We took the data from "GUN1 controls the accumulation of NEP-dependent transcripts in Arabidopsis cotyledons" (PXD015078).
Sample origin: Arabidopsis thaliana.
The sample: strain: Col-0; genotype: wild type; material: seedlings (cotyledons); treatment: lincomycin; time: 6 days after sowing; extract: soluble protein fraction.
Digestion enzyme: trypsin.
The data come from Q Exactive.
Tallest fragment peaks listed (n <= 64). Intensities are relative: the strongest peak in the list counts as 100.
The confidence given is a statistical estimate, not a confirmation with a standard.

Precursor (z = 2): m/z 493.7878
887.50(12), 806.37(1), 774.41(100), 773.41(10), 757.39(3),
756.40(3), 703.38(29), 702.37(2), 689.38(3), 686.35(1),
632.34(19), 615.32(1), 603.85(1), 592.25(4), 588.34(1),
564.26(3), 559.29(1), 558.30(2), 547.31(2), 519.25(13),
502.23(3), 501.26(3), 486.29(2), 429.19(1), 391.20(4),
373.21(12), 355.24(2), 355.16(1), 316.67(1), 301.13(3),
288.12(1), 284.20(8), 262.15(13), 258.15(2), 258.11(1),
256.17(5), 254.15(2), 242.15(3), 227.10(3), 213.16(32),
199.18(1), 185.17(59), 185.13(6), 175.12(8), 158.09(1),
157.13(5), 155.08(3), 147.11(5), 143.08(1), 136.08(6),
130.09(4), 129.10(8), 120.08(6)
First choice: VLAALQESR (confidence 99%)
Mods: none; Chemical formula: C42H75N13O14; Calculated monoisotopic mass: 985.5556 Da; Precursor mass error: +5.5 ppm; Matched intensity: 77%; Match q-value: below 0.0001; Stretches of unproven order: none
Annotated peaks: 175.12 = y(1) | 262.15 = y(2) | 391.20 = y(3) | 519.25 = y(4) | 632.34 = y(5) | 316.67 = y(5)(2+) | 703.38 = y(6) | 774.41 = y(7) | 887.50 = y(8) | 213.16 = b(2) | 284.20 = b(3) | 355.24 = b(4) | 158.09 = y(1)-NH3 | 502.23 = y(4)-NH3 | 615.32 = y(5)-NH3 | 686.35 = y(6)-NH3 | 757.39 = y(7)-NH3 | 185.17 = a(2) | 143.08 = internal AA | 157.13 = internal LA-CO | 185.13 = internal LA | 242.15 = internal LQ | 256.17 = internal LAA | 258.11 = internal QE